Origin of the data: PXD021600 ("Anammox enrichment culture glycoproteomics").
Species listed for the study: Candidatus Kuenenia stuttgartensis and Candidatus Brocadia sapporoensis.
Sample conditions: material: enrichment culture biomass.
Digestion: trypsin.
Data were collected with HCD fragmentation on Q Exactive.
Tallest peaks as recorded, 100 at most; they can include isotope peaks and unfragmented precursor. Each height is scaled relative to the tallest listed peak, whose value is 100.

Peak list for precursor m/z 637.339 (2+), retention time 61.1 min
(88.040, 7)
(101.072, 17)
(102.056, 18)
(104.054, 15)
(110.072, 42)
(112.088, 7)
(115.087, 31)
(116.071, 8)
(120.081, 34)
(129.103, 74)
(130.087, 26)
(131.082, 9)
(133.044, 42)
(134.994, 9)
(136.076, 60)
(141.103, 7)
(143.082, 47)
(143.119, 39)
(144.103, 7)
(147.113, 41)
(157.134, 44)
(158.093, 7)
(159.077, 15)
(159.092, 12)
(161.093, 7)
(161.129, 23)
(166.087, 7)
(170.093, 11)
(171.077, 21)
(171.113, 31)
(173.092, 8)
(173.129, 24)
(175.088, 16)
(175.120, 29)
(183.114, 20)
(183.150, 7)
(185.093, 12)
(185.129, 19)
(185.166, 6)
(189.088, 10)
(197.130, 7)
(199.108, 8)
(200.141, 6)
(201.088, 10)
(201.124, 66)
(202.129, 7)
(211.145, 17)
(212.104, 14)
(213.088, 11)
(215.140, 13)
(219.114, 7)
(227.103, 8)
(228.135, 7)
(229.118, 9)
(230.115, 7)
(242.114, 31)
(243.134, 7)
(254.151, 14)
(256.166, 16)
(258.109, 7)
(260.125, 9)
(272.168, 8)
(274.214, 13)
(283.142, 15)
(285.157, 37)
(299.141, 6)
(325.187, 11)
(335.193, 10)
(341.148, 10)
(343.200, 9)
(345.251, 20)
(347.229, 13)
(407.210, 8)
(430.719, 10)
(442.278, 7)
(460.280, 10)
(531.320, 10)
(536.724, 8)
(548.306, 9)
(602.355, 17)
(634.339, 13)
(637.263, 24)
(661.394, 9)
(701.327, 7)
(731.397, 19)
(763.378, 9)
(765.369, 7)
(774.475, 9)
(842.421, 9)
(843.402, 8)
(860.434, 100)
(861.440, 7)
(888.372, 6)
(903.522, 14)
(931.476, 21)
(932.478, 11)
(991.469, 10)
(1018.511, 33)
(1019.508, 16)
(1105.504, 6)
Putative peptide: unidentified
Measured neutral mass: 1272.663 Da